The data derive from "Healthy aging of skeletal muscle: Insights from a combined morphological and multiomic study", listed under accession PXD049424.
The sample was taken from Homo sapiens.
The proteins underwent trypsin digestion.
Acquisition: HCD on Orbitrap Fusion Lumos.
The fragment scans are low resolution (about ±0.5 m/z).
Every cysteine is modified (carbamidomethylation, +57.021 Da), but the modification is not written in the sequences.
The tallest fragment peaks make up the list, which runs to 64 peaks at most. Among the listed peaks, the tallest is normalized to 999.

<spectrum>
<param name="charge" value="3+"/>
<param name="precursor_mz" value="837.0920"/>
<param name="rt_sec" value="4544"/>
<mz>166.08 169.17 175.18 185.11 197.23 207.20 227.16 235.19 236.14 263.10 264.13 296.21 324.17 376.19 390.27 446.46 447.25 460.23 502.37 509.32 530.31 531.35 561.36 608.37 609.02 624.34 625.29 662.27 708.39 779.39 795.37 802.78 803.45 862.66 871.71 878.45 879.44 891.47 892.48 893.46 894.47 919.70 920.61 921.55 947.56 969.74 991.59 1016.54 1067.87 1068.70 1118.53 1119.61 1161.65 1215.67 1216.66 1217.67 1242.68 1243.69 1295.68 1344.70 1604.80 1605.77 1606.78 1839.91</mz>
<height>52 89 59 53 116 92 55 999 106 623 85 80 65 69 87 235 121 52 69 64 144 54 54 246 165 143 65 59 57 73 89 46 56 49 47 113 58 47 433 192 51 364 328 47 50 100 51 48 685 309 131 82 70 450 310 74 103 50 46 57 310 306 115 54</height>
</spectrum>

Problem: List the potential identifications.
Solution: DFLPVVPHPYEPPEPSFDTVAR
Certainty: high

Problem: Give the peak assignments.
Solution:
* 175.18 = y(1)
* 235.19 = a(2)
* 263.10 = b(2)
* 376.19 = b(3)
* 446.46 = y(4) or y(8)^2
* 561.36 = y(5)
* 608.37 = y(11)^2
* 708.39 = y(6)
* 795.37 = y(7)
* 802.78 = y(14)^2
* 862.66 = y(15)-H2O^2
* 871.71 = y(15)^2
* 892.48 = y(8)
* 893.46 = y(8) M+1
* 919.70 = y(16)^2
* 969.74 = y(17)^2
* 1067.87 = y(19)^2
* 1118.53 = y(10)
* 1119.61 = y(10) M+1
* 1215.67 = y(11)
* 1216.66 = y(11) M+1
* 1344.70 = y(12)
* 1604.80 = y(14)
* 1605.77 = y(14) M+1

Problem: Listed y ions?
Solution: y1, y5, y6, y7, y8, y10, y11, y12, y14, y15, y16, y17 and y19.